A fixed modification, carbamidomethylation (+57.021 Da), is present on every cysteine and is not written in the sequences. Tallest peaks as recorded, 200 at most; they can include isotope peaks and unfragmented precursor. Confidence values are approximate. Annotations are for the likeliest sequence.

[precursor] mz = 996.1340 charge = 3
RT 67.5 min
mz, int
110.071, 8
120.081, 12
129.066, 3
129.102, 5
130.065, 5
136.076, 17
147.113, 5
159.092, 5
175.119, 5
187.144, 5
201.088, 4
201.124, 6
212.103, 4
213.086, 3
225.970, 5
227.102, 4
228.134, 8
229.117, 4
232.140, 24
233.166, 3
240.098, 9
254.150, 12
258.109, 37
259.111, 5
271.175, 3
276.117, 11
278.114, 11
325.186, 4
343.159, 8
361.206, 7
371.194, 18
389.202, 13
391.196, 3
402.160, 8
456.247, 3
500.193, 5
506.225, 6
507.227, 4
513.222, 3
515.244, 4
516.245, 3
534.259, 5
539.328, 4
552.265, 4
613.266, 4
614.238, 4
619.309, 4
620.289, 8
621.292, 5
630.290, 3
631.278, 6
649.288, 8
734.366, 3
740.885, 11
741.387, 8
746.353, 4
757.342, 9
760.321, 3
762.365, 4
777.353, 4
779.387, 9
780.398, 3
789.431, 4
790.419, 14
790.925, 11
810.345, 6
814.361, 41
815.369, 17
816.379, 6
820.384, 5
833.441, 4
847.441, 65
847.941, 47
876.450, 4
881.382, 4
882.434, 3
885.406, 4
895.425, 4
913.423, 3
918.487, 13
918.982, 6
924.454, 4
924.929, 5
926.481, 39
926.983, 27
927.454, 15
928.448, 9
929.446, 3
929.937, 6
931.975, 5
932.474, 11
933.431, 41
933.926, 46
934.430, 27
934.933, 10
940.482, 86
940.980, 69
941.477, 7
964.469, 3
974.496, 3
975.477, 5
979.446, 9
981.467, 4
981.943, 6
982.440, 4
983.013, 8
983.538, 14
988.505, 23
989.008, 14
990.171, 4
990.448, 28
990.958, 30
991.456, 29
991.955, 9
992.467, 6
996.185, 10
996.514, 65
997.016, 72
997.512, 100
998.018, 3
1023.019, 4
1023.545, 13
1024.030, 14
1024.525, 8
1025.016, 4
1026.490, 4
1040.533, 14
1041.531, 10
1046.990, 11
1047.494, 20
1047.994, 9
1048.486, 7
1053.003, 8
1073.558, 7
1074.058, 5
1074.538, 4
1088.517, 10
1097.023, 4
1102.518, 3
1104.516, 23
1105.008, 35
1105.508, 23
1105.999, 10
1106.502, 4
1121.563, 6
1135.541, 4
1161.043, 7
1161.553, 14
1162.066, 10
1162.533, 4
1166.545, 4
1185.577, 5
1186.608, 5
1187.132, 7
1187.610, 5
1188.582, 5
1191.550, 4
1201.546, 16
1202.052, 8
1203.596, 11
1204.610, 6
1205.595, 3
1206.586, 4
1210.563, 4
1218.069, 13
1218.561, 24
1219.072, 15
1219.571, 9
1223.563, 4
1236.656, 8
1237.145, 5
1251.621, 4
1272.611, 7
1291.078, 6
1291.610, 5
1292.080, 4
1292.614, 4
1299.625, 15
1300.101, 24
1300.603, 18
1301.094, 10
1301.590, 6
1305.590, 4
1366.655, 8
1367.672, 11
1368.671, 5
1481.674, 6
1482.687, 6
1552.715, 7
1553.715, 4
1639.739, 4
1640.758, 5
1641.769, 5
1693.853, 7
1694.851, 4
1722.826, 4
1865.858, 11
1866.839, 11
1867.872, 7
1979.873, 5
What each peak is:
y1 +R	175.119
y2 +G	232.140
y5 +CID	620.289
y6 +H	757.342
y7 +G	814.361
y8 +I	927.454
y9 +L	1040.533
y10 +Y	1203.596
y11 +Y	1366.655
y12 +D	1481.674
y13 +A	1552.715
y14 +S	1639.739
y14 2+	820.384
y16 +PE	1865.858
y16 2+	933.431
y17 +N	1979.873
y17 2+	990.448
y18 2+ +I	1046.990
y19 2+ +D	1104.516
y20 2+ +I	1161.043
y21 2+ +N	1218.069
y22 2+ +Y	1299.625
b3 +SST	276.117
b4 +I	389.202
b5 +Y	552.265
b7 +NI	779.387
b10 +DIN	1121.563
y10-H2O	1185.577
y16-NH3 2+	924.929
y17-NH3 2+	981.943
y22-NH3 2+	1291.078
b3-H2O	258.109
b4-H2O	371.194
b5-H2O	534.259
b6-NH3	649.288
b7-NH3	762.365
a4	361.206
int(INP)	325.186
int(NID)	343.159
int(IYN)	391.196
int(NIDI)	456.247
int(YNID)	506.225
immonium H	110.071
immonium Y	136.076
b3-H2O 13C	259.111
int(YNID) 13C	507.227
y5 13C	621.292
y7 13C	815.369
y7 13C2	816.379
y16 2+ 13C	933.926
y16 2+ 13C2	934.430
y16 2+ 13C3	934.933
y17-NH3 2+ 13C	982.440
y17 2+ 13C	990.958
y17 2+ 13C2	991.456
y17 2+ 13C3	991.955
y9 13C	1041.531
y18 2+ 13C	1047.494
y18 2+ 13C2	1047.994
y20 2+ 13C	1161.553
y21 2+ 13C	1218.561
y21 2+ 13C2	1219.072
y21 2+ 13C3	1219.571
y12 13C	1482.687
y13 13C	1553.715
Candidate: SSTIYNIDINPESADYYLIGHCIDGR [0.99]
Monoisotopic mass: 2985.3815 Da
Precursor mass error: -0.4 ppm
Intensity explained: 36%
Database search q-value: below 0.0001

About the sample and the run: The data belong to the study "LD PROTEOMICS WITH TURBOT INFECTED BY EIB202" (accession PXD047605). Organism of origin: Scophthalmus maximus. Experimental condition: material: liver lipid droplets; time: 48 hours post-injection; treatment: PBS injection (control). Proteolytic enzyme: trypsin. Fragment spectra were generated by HCD and measured on Q Exactive HF.